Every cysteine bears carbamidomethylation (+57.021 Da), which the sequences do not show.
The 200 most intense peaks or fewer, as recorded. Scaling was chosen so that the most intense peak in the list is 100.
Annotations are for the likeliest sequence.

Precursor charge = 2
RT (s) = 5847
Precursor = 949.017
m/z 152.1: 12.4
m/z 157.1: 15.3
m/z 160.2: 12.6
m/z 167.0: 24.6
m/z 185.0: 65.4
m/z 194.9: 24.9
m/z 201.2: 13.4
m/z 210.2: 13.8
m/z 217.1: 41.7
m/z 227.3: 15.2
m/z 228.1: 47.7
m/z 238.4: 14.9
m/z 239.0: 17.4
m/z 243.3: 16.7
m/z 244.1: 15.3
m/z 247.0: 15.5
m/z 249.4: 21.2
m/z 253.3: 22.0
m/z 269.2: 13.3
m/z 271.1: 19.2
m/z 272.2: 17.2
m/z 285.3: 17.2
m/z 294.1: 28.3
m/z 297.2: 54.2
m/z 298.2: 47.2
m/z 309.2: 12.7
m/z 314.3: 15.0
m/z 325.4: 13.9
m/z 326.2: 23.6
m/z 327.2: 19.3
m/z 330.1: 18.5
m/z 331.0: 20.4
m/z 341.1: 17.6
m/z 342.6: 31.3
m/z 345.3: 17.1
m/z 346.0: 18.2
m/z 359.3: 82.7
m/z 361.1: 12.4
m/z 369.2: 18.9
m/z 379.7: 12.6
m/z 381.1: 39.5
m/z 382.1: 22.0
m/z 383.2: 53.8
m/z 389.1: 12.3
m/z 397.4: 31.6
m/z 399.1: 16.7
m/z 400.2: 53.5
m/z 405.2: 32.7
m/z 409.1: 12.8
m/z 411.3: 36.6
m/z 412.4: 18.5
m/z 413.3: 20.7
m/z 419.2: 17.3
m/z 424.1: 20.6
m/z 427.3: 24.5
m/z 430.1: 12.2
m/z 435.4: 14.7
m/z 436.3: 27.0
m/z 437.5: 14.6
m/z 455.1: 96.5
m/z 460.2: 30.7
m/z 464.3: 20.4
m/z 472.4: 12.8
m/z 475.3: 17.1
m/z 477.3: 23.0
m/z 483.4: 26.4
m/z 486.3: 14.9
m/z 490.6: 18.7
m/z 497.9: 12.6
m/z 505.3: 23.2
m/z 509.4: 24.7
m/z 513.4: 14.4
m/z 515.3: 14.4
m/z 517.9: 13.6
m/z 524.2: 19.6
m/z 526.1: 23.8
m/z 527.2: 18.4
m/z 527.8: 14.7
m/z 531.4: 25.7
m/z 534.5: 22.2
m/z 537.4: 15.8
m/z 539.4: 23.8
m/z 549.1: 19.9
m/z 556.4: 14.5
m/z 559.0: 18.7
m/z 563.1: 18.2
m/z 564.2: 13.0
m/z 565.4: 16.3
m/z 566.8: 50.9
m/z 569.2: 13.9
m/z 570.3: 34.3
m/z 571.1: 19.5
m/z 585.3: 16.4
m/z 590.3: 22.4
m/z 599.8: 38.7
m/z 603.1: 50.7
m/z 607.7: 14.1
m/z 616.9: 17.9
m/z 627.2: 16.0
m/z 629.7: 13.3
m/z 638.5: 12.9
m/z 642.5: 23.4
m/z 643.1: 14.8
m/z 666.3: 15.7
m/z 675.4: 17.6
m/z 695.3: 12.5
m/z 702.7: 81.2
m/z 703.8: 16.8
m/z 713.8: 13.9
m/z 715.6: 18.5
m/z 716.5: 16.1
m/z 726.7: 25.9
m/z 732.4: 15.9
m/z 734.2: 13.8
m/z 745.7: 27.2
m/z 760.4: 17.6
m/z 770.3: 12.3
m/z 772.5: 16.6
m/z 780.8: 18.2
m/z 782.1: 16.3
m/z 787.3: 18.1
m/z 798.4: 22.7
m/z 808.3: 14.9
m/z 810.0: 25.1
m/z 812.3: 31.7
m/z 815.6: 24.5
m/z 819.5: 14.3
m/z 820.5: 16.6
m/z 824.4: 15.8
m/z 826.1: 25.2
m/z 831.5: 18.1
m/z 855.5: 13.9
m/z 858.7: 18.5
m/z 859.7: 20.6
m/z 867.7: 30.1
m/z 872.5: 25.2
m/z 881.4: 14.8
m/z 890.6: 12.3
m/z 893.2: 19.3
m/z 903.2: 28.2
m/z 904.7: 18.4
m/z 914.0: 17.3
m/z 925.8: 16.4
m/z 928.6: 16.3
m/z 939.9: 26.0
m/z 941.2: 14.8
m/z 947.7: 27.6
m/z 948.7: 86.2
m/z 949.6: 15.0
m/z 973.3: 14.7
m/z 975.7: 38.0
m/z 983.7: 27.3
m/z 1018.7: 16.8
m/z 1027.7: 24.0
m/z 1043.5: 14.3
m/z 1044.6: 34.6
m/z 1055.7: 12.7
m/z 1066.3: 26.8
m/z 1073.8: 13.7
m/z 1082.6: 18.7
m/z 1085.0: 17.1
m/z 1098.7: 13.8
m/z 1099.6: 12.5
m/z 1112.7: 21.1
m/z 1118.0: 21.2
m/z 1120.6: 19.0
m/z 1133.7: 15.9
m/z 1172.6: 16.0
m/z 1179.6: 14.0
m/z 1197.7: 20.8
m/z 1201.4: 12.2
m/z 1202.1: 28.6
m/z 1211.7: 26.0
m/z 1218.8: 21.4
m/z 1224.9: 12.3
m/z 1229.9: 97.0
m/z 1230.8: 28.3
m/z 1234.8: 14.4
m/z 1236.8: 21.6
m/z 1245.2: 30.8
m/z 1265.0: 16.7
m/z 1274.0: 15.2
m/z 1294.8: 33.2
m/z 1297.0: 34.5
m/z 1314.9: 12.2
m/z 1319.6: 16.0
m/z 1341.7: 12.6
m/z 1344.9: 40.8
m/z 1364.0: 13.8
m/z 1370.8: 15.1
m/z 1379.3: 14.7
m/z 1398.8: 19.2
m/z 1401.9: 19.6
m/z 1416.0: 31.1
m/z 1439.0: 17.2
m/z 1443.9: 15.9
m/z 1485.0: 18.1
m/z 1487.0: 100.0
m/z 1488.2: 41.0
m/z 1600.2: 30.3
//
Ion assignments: 359.3: y(3) +SPR, 460.2: y(4) +T, 702.7: y(6) +EL, 815.6: y(7) +I, 1073.8: y(9) +EE, 1172.6: y(10) +V, 1229.9: y(11) +G, 1344.9: y(12) +D, 1416.0: y(13) +A, 1487.0: y(14) +A, 1600.2: y(15) +L, 411.3: b(4), 1082.6: b(11), 157.1: a(2) or y(1)-18, 703.8: y(6)+i, 1230.8: y(11)+i
Peptide candidates:
* IAILAADGVEEIELTSPR (confidence 0.99)
Modifications: none; Molecular formula: C83H141N21O29; Bonds covered: 11 of 17; Source protein: Protease I (DR_1199, Q9RV31); Stretches of unproven order: I1-I3, E13-L14, S16-R18

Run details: enzyme=trypsin. Spectra were acquired by HCD fragmentation. Fragment tolerance: 0.5 m/z.